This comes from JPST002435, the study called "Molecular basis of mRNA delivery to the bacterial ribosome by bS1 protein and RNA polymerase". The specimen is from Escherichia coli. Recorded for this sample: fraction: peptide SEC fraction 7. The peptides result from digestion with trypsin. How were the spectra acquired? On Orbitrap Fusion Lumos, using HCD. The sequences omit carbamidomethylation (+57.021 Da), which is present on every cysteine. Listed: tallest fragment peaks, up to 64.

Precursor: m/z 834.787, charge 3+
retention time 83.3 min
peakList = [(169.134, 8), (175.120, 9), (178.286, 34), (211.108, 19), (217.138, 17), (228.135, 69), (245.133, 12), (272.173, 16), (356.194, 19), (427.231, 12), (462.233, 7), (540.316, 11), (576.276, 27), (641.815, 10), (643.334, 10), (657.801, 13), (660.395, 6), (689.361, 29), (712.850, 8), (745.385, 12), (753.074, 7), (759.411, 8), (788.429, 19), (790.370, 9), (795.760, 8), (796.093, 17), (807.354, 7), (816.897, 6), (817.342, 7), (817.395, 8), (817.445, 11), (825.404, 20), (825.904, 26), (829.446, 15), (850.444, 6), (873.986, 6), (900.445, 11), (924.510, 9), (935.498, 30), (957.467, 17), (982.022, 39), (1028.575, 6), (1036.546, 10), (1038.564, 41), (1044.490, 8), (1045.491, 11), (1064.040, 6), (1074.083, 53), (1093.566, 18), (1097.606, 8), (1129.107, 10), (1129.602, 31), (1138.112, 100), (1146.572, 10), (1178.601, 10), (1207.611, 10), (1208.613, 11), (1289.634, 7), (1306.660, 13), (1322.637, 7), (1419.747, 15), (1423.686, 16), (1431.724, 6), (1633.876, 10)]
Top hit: VQQAIDTITLLQM(ox)EIEE(me)LKEK
Conf.: low
Also possible: VQQAIDTITLLQM(ox)EIEELKE(me)K, low; VQQAIDTITLLQM(ox)EIEELK(me)EK, very low
Neutral mass: 2501.339 Da
Marked peaks (top candidate): 1138.112 y19^2 | 228.135 b2 | 1074.083 y18^2 | 1038.564 y17^2 | 982.022 y16^2 | 1129.602 y19-NH3^2 | 211.108 b2-NH3 | 356.194 b3 | 1419.747 y11 | 1306.660 y10 | 427.231 b4 | 817.445 y13^2 | 540.316 b5 | 1178.601 y9 | 1129.107 y19-H2O^2 | 1633.876 y13 | 924.510 y15^2 | 1289.634 y10-NH3 | 660.395 y5 | 873.986 y14^2